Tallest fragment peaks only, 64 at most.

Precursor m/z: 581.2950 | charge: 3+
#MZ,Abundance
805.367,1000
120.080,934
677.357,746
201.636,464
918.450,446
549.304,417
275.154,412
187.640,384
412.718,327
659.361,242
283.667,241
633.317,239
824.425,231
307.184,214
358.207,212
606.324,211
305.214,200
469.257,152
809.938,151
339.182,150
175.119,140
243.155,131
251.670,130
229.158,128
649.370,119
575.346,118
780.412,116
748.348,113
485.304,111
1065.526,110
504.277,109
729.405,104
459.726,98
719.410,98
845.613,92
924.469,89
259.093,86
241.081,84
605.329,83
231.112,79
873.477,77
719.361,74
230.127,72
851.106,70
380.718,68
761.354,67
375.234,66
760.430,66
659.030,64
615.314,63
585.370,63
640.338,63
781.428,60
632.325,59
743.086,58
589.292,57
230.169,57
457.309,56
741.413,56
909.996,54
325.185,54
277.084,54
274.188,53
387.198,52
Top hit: [TMTpro]-PM[Oxidation]QFLGDEETVR
Estimated probability: 75%
Not ruled out: [TMTpro]-P[Oxidation]MQFLGDEETVR, probability 20%
Peak assignments, taking the likeliest candidate: F immonium (120.08), y1 (175.12), int EE-H2O (241.08), int EE (259.09), y2 (274.19), whole tag (305.21), y3-NH3 (358.21), y3 (375.23), y8^2+ (459.73), b2-CH4SO (485.30), y4 (504.28), b2 (549.30), y5-H2O (615.31), y5 (633.32), a3 (649.37), b3-H2O (659.36), b3 (677.36), y6 (748.35), b4-CH4SO (760.43), y7 (805.37), b4 (824.43), y8 (918.45), y9 (1065.53)

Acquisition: The biological source of the sample is Homo sapiens. Experimental condition: run type: fraction series; material: spinal cord tissue; extract: high-pH reversed-phase peptide fraction; fraction: 54. The proteins were cleaved with trypsin. Fragmentation was carried out by HCD, with Orbitrap Astral as the instrument.